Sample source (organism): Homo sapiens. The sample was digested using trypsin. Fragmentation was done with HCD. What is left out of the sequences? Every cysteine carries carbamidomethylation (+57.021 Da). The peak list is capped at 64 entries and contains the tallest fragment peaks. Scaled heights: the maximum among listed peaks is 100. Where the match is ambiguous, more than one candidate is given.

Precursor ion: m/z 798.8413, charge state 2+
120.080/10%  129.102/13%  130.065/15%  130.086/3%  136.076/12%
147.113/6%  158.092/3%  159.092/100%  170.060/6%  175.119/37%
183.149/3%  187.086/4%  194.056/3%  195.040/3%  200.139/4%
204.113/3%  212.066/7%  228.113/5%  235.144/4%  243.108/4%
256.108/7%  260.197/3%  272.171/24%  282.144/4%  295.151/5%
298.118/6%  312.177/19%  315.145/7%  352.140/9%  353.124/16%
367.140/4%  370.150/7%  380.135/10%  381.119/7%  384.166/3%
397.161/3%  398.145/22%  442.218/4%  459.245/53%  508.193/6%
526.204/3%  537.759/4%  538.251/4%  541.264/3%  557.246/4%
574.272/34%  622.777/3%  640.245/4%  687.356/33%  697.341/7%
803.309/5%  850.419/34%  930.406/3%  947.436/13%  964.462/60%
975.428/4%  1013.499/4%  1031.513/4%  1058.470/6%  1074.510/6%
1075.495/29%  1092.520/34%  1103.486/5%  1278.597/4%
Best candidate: (+43.01)-NCWQNYLDFHR via the M+1 peak
Conf.: 60%
Other candidates: (+43.01)-N(+0.98)CWQNYLDFHR - 30%
The 1 Da shift has two readings: isotope or deamidation.
Protein's organism: Homo sapiens; Observed mass: 1595.668 Da (M+1 peak)
Annotation (best match): {"immonium F": 120.080, "immonium Y": 136.076, "y1-NH3": 158.092, "immonium W": 159.092, "y1": 175.119, "int(QN)": 243.108, "y2-NH3": 295.151, "y2": 312.177, "int(WQ)": 315.145, "y3-NH3": 442.218, "y3": 459.245, "y8-H2O²⁺": 537.759, "y8-NH3²⁺": 538.251, "y4-NH3": 557.246, "y4": 574.272, "y5": 687.356, "y6": 850.419, "y7-NH3": 947.436, "y7": 964.462, "y8-H2O": 1074.510, "y8-NH3": 1075.495, "y8": 1092.520, "y9": 1278.597}